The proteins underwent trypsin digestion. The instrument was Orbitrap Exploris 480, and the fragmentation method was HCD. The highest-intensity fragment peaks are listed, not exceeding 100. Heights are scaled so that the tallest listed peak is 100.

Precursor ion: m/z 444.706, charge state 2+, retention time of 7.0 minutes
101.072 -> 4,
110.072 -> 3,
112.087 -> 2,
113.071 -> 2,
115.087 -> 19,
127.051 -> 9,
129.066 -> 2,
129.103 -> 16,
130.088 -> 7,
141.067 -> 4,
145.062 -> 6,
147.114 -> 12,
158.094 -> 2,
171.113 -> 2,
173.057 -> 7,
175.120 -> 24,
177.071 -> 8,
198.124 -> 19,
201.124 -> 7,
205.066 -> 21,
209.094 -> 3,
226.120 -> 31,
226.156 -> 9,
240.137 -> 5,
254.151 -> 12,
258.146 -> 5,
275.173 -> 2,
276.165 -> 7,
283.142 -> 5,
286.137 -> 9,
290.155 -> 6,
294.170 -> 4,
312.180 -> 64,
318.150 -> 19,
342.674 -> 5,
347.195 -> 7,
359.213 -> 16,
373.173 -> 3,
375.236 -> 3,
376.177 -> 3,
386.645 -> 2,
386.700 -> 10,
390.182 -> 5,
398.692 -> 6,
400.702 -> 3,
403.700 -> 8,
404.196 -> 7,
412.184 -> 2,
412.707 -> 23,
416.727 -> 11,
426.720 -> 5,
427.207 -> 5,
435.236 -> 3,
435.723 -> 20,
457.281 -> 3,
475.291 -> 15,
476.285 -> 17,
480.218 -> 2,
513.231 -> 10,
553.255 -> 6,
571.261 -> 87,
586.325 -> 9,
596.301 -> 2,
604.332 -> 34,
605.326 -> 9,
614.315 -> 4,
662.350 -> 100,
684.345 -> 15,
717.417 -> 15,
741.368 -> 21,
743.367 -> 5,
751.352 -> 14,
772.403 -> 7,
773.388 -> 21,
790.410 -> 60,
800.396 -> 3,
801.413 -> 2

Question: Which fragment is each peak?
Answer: 110.072 -> imm H; 112.087 -> imm R-NH3; 141.067 -> b2-CH4SO; 158.094 -> y1-NH3; 175.120 -> y1; 177.071 -> a2; 205.066 -> b2; 240.137 -> IGS-H2O internal; 254.151 -> b3-CH4SO; 258.146 -> IGS internal; 286.137 -> y5^2; 290.155 -> a3; 294.170 -> y2-H2O; 312.180 -> y2; 318.150 -> b3; 342.674 -> y6^2; 373.173 -> IGSD internal; 412.707 -> prec-CH4SO^2; 427.207 -> y3; 513.231 -> b6-CH4SO; 553.255 -> y5-H2O; 571.261 -> y5; 684.345 -> y6; 741.368 -> y7

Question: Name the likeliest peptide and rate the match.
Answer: M(+15.99)GIGSDHR (confident, 99%)

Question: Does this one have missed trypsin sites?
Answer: Missed cleavages: none.

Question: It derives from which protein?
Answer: UDP-glucose 6-dehydrogenase (C3Y92_12650, A0A4P6I2H5, Solidesulfovibrio carbinolicus), residues 243 to 250.